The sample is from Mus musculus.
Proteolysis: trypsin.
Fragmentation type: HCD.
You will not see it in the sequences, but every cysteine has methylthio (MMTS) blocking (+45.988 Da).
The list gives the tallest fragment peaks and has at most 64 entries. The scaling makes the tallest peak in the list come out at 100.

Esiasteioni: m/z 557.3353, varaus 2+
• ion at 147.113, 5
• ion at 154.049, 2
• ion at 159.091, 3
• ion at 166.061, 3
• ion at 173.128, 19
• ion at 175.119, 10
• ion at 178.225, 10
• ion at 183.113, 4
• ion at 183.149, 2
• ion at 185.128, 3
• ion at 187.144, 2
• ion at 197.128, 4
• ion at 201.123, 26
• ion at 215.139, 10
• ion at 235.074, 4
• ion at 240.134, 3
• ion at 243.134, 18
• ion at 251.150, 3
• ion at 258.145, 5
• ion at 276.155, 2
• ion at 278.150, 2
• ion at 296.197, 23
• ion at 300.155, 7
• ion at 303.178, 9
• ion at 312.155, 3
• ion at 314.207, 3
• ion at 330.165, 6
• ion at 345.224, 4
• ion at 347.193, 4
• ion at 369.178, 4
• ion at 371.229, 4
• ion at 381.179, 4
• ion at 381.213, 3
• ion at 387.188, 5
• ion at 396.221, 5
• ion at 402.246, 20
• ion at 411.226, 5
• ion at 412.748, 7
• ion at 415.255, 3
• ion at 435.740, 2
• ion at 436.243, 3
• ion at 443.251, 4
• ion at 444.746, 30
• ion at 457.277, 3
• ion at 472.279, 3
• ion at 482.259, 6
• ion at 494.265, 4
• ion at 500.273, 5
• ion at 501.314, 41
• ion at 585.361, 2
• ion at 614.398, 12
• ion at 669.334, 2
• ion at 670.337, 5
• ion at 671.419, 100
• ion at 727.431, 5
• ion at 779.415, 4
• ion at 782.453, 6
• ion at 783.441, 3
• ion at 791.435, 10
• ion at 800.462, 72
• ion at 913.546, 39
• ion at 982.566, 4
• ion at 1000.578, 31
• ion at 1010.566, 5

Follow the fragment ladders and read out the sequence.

Precursor (2+) at m/z 557.3353: neutral mass 1112.656 Da.

y ladder, starting at 19.018 for water plus a proton, read from the C-terminus:
y1 175.119: +156.101 = R
y2 303.178: +128.059 = Q
y3 402.246: +99.068 = V
y4 501.314: +99.068 = V
y5 614.398: +113.084 = L/I
y6 671.419: +57.021 = G
y7 800.462: +129.043 = E
y8 913.546: +113.084 = L/I
y9 1000.578: +87.032 = S
Gap from the last y ion to MH+: 113.09 = L/I

From a start of one proton (1.007), the b ions read from the N-terminal end:
b2 201.123: +200.116 = maybe L/I + S, or T + V; order not shown
b3 314.207: +113.084 = L/I
b4 443.251: +129.044 = E
b5 500.273: +57.022 = G

The sequence assigned to this spectrum is LSLEGIVVQR, and its computed mass is 1112.655 Da. Note that the steps do not separate L from I.

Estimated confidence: 99%
Assignments:
173.128	a2
175.119	y1
183.113	b2-H2O
201.123	b2
215.139	int(LE-CO)
243.134	int(LE)
296.197	b3-H2O
300.155	int(LEG)
303.178	y2
312.155	int(SLE-H2O)
314.207	b3
330.165	int(SLE)
387.188	int(SLEG)
402.246	y3
415.255	a4
443.251	b4
457.277	y8²⁺
472.279	a5
482.259	b5-H2O
500.273	b5
501.314	y4
614.398	y5
671.419	y6
782.453	y7-H2O
783.441	y7-NH3
800.462	y7
913.546	y8
982.566	y9-H2O
1000.578	y9